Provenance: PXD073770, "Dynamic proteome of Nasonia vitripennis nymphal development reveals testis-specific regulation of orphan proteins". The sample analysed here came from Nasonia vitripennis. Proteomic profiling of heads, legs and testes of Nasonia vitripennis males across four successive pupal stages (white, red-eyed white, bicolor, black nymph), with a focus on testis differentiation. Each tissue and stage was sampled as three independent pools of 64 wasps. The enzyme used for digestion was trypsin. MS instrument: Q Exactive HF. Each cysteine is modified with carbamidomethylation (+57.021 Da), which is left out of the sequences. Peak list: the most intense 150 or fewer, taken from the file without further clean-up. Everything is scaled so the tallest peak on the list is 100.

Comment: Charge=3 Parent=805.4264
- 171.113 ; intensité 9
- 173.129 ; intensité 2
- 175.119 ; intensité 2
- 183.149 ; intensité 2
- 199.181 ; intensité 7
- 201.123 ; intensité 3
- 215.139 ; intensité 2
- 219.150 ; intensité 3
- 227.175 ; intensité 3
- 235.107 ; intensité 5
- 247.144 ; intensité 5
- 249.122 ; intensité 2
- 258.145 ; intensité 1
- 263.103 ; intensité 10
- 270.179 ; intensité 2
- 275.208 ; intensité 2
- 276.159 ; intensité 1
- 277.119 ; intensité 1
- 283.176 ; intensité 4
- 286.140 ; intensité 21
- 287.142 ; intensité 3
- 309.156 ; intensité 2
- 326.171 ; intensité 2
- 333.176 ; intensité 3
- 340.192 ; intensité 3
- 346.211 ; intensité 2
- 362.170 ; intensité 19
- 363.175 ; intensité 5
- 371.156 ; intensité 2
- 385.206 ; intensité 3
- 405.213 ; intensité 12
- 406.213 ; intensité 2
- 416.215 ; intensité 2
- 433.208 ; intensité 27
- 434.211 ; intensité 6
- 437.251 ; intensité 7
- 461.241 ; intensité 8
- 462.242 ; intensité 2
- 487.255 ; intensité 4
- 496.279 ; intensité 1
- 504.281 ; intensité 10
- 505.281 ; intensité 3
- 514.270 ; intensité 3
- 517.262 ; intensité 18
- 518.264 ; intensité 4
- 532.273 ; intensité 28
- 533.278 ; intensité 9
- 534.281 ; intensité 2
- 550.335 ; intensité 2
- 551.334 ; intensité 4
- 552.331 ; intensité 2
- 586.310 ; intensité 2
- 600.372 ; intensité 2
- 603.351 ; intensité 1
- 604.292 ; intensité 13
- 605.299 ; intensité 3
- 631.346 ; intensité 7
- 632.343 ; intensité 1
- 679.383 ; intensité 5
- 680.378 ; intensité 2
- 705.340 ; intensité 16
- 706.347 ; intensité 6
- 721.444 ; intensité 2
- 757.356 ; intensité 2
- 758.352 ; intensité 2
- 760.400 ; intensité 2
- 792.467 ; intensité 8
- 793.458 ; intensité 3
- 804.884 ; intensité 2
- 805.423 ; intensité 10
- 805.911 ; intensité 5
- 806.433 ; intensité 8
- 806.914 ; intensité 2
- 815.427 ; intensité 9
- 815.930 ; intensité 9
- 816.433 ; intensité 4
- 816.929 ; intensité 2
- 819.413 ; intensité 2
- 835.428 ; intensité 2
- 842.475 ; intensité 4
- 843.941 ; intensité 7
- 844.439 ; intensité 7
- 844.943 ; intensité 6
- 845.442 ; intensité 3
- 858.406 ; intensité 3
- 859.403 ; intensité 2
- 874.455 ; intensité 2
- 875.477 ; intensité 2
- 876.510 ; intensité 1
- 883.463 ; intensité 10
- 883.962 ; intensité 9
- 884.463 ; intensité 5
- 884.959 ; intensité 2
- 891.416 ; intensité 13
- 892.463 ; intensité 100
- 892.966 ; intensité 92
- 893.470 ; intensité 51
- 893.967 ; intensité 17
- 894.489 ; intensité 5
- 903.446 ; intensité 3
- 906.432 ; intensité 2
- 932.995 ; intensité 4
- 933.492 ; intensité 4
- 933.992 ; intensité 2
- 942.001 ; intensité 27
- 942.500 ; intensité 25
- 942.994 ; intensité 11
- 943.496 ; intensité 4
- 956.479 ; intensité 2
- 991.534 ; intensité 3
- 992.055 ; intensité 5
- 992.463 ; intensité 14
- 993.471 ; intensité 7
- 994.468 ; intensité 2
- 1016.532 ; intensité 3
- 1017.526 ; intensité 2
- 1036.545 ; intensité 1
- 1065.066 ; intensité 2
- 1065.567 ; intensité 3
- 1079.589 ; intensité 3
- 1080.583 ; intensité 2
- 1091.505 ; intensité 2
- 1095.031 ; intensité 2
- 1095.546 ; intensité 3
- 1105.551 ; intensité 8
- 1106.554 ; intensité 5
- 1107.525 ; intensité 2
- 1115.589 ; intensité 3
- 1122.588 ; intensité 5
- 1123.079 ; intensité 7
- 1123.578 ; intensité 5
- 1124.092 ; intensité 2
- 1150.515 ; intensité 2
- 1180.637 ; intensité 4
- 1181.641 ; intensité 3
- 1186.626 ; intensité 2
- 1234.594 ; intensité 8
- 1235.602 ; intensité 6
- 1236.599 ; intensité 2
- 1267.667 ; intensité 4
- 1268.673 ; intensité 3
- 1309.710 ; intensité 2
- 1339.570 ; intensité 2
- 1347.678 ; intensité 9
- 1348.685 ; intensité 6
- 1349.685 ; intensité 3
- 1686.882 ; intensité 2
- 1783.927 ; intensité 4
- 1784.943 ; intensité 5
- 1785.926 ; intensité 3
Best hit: AVDFVVPGPGKLELTWTSPSGEK (prob. 99%)
Formula: C111H172N26O34
Calculated monoisotopic mass: 2413.2529 Da
Precursor mass error: +1.8 ppm
Intensity explained: 81%
Bonds covered: 17 of 22
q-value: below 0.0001
Source protein: Isocitrate dehydrogenase [NADP] (A0A7M7GAJ9)
Protein positions: 211-233
Order not fixed by the main ion series: A1-V2, P9-K11, P19-S20, E22-K23
Annotation:
y2: 276.16
y3: 333.18
y5: 517.26
y6: 604.29
y7: 705.34
y8: 891.42
y9: 992.46
y10: 1105.55
y11: 1234.59
y12: 1347.68
y15²⁺: 815.43
y16: 1686.88
y16²⁺: 843.94
y17: 1783.93
y17²⁺: 892.46
y18²⁺: 942.00
y19²⁺: 991.53
y20²⁺: 1065.07
y21²⁺: 1122.59
b2: 171.11
b3: 286.14
b4: 433.21
b5: 532.27
b6: 631.35
b13: 1309.71
y16-NH3²⁺: 835.43
y17-H2O²⁺: 883.46
y18-H2O²⁺: 933.00
b5-H2O: 514.27
a3: 258.15
a4: 405.21
a5: 504.28
a6: 603.35
parent³⁺: 805.42
LT internal: 215.14
FV-CO internal: 219.15
DF-CO internal: 235.11
FV internal: 247.14
DF internal: 263.10
PGK internal: 283.18
PGPG internal: 309.16
FVV internal: 346.21
VDF internal: 362.17
PSGE internal: 371.16
PGPGK internal: 437.25
VDFV internal: 461.24
PGPGKL internal: 550.34
b3 isotope: 287.14
VDF internal isotope: 363.18
a4 isotope: 406.21
b4 isotope: 434.21
VDFV internal isotope: 462.24
a5 isotope: 505.28
y5 isotope: 518.26
b5 isotope: 533.28
b5 2nd isotope: 534.28
y6 isotope: 605.30
y7 isotope: 706.35
y15²⁺ isotope: 815.93
y15²⁺ 2nd isotope: 816.43
y15²⁺ 3rd isotope: 816.93
y16²⁺ isotope: 844.44
y16²⁺ 2nd isotope: 844.94
y16²⁺ 3rd isotope: 845.44
y17-H2O²⁺ isotope: 883.96
y17-H2O²⁺ 2nd isotope: 884.46
y17-H2O²⁺ 3rd isotope: 884.96
y17²⁺ isotope: 892.97
y17²⁺ 2nd isotope: 893.47
y17²⁺ 3rd isotope: 893.97
y18-H2O²⁺ isotope: 933.49
y18-H2O²⁺ 2nd isotope: 933.99
y18²⁺ isotope: 942.50
y18²⁺ 2nd isotope: 942.99
y18²⁺ 3rd isotope: 943.50
y9 isotope: 993.47
y9 2nd isotope: 994.47
y20²⁺ isotope: 1065.57
y10 isotope: 1106.55
y11 isotope: 1235.60
y11 2nd isotope: 1236.60
y12 isotope: 1348.69
y12 2nd isotope: 1349.69
y17 isotope: 1784.94
Probably mixed in: VPDLAVLEQLQEEK [z=2] - b5 496.28, y7 903.45, y9 1115.59, y10 1186.63